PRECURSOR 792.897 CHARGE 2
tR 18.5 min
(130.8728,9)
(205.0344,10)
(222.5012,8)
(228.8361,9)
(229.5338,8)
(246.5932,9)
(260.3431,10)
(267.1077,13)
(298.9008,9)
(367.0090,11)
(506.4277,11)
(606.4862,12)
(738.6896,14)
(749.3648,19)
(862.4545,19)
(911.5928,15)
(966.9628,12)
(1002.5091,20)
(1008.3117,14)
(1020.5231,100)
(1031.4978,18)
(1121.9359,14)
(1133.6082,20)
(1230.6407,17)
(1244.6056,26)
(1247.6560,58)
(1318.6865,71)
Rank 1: EHANIGTIGHVDHGK
How sure: 99%
Modified residues: none; Elemental formula: C67H105N23O22; Monoisotopic mass: 1583.7805 Da; Bonds covered: 7 of 14; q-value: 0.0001; Organism: Staphylococcus aureus; Precursor neutral mass: 1583.779 Da; Residues whose order the peaks leave open: E1-H2, G6-T7, G9-D12, H13-K15
Peak labels: 749.3648 = y(7) | 862.4545 = y(8) | 1020.5231 = y(10) | 1133.6082 = y(11) | 1247.6560 = y(12) | 1318.6865 = y(13) | 267.1077 = b(2) | 1244.6056 = b(12) | 1002.5091 = y(10)-H2O

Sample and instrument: Origin (species): Staphylococcus aureus. The study asks how host-mediated stress (acidic pH, neutrophils, murine abscesses) and antibiotic treatment promote antibiotic-tolerant persisters in Staphylococcus aureus. Proteomics of insoluble protein fractions was used to link protein aggregation with dormancy and regrowth. Sample details: extract: insoluble protein fraction, trypsin digest. Cleavage enzyme: trypsin. These spectra were measured on Q Exactive.